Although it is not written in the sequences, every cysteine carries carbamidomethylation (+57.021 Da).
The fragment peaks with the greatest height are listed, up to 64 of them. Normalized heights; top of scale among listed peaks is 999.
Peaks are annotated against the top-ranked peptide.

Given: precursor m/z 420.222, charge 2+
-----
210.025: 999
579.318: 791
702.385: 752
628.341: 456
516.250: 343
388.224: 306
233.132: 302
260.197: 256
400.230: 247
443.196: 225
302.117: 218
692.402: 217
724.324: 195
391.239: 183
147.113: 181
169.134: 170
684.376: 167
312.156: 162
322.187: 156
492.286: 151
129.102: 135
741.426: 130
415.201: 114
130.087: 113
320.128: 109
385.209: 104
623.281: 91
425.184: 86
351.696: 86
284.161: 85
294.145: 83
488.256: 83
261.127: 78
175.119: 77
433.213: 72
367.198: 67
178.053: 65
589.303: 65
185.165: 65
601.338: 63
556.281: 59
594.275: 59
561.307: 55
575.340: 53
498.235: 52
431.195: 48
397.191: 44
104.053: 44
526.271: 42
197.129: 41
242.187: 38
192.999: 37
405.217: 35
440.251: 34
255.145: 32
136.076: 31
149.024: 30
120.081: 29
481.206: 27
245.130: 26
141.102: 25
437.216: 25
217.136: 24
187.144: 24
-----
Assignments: 147.113: y1 +K, 260.197: y2 +L, 391.239: y3 +M, 492.286: y4 +T, 579.318: y5 +S, 692.402: y6 +L, 261.127: b2 +M(+15.99)L, 129.102: y1-H2O, 130.087: y1-NH3, 242.187: y2-H2O, 561.307: y5-H2O, 197.129: b2-CH4SO, 284.161: b3-CH4SO, 385.209: b4-CH4SO, 431.195: b4-H2O, 516.250: b5-CH4SO, 233.132: a2, 388.224: precursor-CH4SO++, 302.117: int STM-H2O, 320.128: int STM, 433.213: int LSTM, 104.053: M immonium
Candidates, best first:
- M(+15.99)LSTMLK, near certain
Share of listed intensity explained: 42%; Bond coverage: 6 of 6; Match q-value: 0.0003; Taxon: Chlamydomonas reinhardtii; Observed mass: 838.429 Da; Order not shown by the fragments: none

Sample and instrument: Material from Chlamydomonas reinhardtii was analysed. Recorded for this sample: material: isolated lipid droplets; treatment: nitrogen starvation; genotype: wild type. The proteins underwent trypsin digestion. MS used: Q Exactive HF.